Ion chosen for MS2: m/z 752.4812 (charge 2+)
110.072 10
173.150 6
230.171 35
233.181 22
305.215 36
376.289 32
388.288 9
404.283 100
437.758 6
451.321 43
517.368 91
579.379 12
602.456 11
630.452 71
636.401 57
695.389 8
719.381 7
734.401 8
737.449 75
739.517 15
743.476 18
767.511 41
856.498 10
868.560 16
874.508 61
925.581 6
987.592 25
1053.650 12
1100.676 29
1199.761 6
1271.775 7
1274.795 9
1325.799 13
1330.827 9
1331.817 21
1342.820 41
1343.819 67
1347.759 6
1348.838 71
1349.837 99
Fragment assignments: 110.072 is immonium H | 305.215 is intact tag | 376.289 is a1 | 404.283 is b1 | 437.758 is y5^2+ | 451.321 is y1 | 517.368 is b2 | 579.379 is y2 | 602.456 is a3 | 630.452 is b3 | 636.401 is y3 | 737.449 is y4 | 739.517 is a4 | 743.476 is precursor-H2O^2+ | 767.511 is b4 | 856.498 is y5-H2O | 868.560 is b5 | 874.508 is y5 | 925.581 is b6 | 987.592 is y6 | 1100.676 is y7
Matches:
* [+304.2071]-VLLHTGQK[+304.2071] (prob. 99%)
Monoisotopic mass: 1502.9430 Da | Error: +3.2 ppm | Share of listed intensity explained: 63% | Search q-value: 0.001 | Neutral mass: 1502.948 Da | Peptide ends: one end was not made by the enzyme

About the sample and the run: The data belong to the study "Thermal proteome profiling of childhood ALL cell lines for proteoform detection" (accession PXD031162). Organism(s): Homo sapiens. Cells heated 3 min at 8 temperatures (41–63 °C), freeze-thaw lysis, soluble fraction digested with Lys-C/trypsin, TMTpro 16-plex labeled (two cell lines per set), HiRIEF fractionation (pI 3-10), nanoLC C18 on Q Exactive HF, DDA top5 HCD. Recorded for this sample: material: cells; health: childhood B cell precursor acute lymphoblastic leukemia; extract: soluble protein after heat treatment; fraction: 57. Enzyme used for proteolysis: trypsin. Mass spectrometer: Q Exactive HF. Fragmentation method: HCD.